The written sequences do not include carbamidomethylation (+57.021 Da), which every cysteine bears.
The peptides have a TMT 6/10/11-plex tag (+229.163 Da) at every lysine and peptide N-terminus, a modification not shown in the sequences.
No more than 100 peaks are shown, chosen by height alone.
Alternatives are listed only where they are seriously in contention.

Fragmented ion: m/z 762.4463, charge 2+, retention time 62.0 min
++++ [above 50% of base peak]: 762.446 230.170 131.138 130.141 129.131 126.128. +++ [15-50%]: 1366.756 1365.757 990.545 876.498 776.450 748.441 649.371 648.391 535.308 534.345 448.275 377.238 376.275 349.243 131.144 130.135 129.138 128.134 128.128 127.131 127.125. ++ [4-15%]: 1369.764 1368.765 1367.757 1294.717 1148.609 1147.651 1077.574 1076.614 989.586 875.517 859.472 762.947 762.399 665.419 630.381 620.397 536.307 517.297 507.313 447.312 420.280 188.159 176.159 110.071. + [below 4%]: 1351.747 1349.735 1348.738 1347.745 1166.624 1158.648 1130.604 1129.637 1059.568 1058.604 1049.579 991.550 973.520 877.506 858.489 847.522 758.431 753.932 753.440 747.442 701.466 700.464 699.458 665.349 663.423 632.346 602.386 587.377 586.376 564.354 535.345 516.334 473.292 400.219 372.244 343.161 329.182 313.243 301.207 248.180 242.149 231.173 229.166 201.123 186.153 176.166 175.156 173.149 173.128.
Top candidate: FASIQVDSAK 0.99
Mods: only the fixed ones
Chemical formula: C63[13C]8H116N14[15N]2O20
Precursor mass error: +1.3 ppm
Bonds covered: 9 of 9
Protein's organism: Drosophila melanogaster
Order taken from the database: none
Assignments: 126.128 (tag reporter) | 127.125 (tag reporter) | 127.131 (tag reporter) | 128.128 (tag reporter) | 128.134 (tag reporter) | 129.131 (tag reporter) | 129.138 (tag reporter) | 130.135 (tag reporter) | 130.141 (tag reporter) | 131.138 (tag reporter) | 131.144 (tag reporter) | 173.128 (SI-CO internal) | 201.123 (SI internal) | 230.170 (intact tag) | 231.173 (intact tag+i) | 242.149 (IQ internal) | 329.182 (SIQ internal) | 343.161 (QVD internal) | 349.243 (a(1)) | 376.275 (y(1)) | 377.238 (b(1)) | 400.219 (ASIQ internal) | 420.280 (a(2)) | 447.312 (y(2)) | 448.275 (b(2)) | 507.313 (a(3)) | 516.334 (y(3)-H2O) | 517.297 (b(3)-H2O) | 534.345 (y(3)) | 535.308 (b(3)) | 535.345 (y(3)+i) | 536.307 (b(3)+i) | 620.397 (a(4)) | 630.381 (b(4)-H2O) | 632.346 (y(4)-NH3) | 648.391 (b(4)) | 649.371 (y(4)) | 748.441 (y(5)) | 753.440 (precursor-H2O²⁺) | 753.932 (precursor-NH3²⁺) | 762.446 (precursor²⁺) | 762.947 (precursor²⁺+i) | 776.450 (b(5)) | 847.522 (a(6)) | 858.489 (b(6)-NH3) | 859.472 (y(6)-NH3) | 875.517 (b(6)) | 876.498 (y(6)) | 877.506 (y(6)+i) | 973.520 (b(7)-NH3) | 989.586 (y(7)) | 990.545 (b(7)) | 991.550 (b(7)+i) | 1049.579 (a(8)) | 1058.604 (y(8)-H2O) | 1059.568 (b(8)-H2O) | 1076.614 (y(8)) | 1077.574 (b(8)) | 1129.637 (y(9)-H2O) | 1130.604 (b(9)-H2O) | 1147.651 (y(9)) | 1148.609 (b(9))

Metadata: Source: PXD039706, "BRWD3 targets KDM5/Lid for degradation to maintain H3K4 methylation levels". The sample was prepared from Drosophila melanogaster. The sample: material: embryos; time: 18-24 h after egg laying; extract: anti-HA immunoprecipitation; mixed conditions: BRWD3-HA IP and Oregon-R control IP, 3 replicates each. Digestion: trypsin. Fragmentation was carried out by HCD, with Orbitrap Fusion as the instrument.